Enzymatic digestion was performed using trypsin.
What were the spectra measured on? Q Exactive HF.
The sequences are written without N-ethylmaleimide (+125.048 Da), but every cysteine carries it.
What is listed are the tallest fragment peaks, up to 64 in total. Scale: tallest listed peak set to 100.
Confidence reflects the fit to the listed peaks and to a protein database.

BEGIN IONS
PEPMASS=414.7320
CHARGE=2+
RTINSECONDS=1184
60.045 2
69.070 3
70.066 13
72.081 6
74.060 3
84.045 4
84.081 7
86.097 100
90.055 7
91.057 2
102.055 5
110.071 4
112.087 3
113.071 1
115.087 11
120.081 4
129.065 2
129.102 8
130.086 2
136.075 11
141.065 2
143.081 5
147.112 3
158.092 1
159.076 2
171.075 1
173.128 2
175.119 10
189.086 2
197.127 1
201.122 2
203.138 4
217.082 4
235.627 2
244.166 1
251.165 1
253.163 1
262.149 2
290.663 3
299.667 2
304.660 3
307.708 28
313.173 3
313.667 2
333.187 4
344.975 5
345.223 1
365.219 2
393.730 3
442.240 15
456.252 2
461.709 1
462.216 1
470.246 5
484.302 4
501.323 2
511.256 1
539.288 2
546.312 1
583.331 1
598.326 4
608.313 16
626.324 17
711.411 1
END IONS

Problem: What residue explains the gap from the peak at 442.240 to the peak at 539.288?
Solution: The observed gap, 97.048, agrees with the residue mass of proline (P), 97.053.

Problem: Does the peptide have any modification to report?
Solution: Modifications to report: none.

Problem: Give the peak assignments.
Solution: 60.045: imm(S); 70.066: imm(P); 86.097: imm(L/I); 90.055: y1; 112.087: imm(R-NH3); 173.128: int(SI-CO); 201.122: int(SI); 203.138: y2; 253.163: b2-NH3; 304.660: b6-H2O++; 313.667: b6++; 442.240: b4; 539.288: b5; 598.326: a6; 608.313: b6-H2O; 626.324: b6

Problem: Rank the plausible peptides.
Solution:
* LRGDPSIA | 95%

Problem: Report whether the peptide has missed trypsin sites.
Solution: Cleavage was missed after R2, for a total of 1.

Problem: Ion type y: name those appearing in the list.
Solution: y1 and y2.